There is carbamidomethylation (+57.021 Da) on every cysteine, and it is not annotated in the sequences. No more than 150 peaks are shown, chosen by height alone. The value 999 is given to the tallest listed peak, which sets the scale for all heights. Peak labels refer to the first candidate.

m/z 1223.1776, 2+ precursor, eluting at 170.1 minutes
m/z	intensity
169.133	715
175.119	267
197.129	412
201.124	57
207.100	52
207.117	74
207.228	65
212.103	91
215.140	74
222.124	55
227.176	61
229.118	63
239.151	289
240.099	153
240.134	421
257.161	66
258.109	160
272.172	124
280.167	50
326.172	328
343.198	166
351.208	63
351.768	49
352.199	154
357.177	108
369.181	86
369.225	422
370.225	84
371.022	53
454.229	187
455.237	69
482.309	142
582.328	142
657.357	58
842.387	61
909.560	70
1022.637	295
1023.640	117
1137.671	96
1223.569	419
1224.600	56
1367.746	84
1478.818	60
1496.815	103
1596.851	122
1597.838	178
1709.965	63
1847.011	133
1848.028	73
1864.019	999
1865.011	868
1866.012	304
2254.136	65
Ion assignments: a2 at 169.13; y1 at 175.12; b2 at 197.13; int. SI at 201.12; int. LT at 215.14; int. IL at 227.18; int. VE at 229.12; int. EQ-18 at 240.10; int. QK at 257.16; int. EQ at 258.11; y2 at 272.17; b3 at 326.17; int. LTQ at 343.20; y3-17 at 352.20; int. VEQ at 357.18; y3 at 369.23; y3+i at 370.23; b4 at 454.23; b4+i at 455.24; y4 at 482.31; b5 at 582.33; y8 at 909.56; y9 at 1022.64; y9+i at 1023.64; y10 at 1137.67; y12 at 1367.75; y14 at 1596.85; y17 at 1864.02; y17+i at 1865.01; y17+2i at 1866.01
Proposed peptides:
1. PVEQKPGLTQTEDILNSILPPR [very high, 99%]
Formula: C108H181N29O35 | Share of listed intensity explained: 73% | Bonds covered: 13 of 21 | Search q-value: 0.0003 | Termini: one end was not made by the enzyme | Order taken from the database: P1-V2, P6-L8, T9-Q10, T11-E12, L15-I18

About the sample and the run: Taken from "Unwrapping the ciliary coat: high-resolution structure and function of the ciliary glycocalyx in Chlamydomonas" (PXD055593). The sample was prepared from Chlamydomonas reinhardtii. Sample details: strain: M32; genotype: wild type; material: isolated cilia. Digested with trypsin. The peptide ions were fragmented by HCD; the mass spectrometer was Q Exactive HF.